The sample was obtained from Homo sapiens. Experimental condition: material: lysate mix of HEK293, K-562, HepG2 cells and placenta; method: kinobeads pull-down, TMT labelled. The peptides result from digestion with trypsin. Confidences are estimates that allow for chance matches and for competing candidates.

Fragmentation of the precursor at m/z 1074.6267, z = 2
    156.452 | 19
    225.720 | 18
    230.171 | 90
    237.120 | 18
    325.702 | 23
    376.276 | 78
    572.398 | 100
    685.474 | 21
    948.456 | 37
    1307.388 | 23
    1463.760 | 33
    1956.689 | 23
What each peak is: y1 at 376.28, y3 at 572.40, y4 at 685.47, b7 at 948.46, b10 at 1463.76, tag ion at 230.17
Call: [+229.1629]-EASSTQDTGK[+229.1629]LPVK[+229.1629]
Est. probability: 0.90
Mods: a TMT 6/10/11-plex tag on the N-terminus, a TMT 6/10/11-plex tag on K10 and a TMT 6/10/11-plex tag on K14 | Elemental formula: C85[13C]12H165N20[15N]3O30 | Precursor mass error: -0.8 ppm | Cleavages seen: 4 of 13 | Protein match: Tyrosine-protein kinase CSK (CSK, P41240) | Residues: 338-351 | Residues the ladder does not order: E1-D7, T8-K10, P12-V13